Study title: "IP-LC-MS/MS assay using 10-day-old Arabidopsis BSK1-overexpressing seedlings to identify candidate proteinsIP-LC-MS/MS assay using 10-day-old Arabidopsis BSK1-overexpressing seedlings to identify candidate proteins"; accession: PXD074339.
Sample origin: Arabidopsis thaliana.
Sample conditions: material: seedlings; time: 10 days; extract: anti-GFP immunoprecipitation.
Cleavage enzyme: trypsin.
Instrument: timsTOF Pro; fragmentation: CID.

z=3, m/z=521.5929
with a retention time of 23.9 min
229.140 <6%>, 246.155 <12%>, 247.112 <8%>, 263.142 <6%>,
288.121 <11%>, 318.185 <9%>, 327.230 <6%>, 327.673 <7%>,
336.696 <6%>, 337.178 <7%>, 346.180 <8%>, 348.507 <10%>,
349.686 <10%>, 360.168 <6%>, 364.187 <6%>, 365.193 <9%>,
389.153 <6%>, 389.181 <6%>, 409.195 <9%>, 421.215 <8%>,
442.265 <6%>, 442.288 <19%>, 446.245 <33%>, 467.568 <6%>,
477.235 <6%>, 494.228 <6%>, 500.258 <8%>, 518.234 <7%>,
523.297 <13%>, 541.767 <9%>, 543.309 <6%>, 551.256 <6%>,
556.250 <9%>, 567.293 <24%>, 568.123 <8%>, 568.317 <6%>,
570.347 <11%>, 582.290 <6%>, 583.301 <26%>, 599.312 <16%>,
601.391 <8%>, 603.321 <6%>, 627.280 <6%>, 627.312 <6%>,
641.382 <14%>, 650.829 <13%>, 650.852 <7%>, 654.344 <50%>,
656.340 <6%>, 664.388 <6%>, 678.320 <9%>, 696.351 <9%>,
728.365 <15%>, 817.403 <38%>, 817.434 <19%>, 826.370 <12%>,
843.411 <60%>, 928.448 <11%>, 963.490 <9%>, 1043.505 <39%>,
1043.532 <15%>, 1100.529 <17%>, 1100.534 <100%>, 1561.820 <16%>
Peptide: VYTVGPEYAHAEAR
ID confidence: 99%
Modified residues: none; Mass error: +2.8 ppm; Intensity explained: 37%; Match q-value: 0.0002; Measured neutral mass: 1561.757 Da
Labelled peaks: y6 at 654.34 | y9 at 1043.51 | y7 at 817.40 | y4 at 446.25 | y5 at 583.30 | y10 at 1100.53 | b6-H2O at 599.31 | b7-H2O at 728.37 | y12 2+ at 650.83 | y2 at 246.16 | y8-H2O at 928.45 | y10-H2O 2+ at 541.77 | y7 2+ at 409.20 | internal YTVG at 421.22 | b3-H2O at 346.18 | y6 2+ at 327.67 | b3 at 364.19 | b2 at 263.14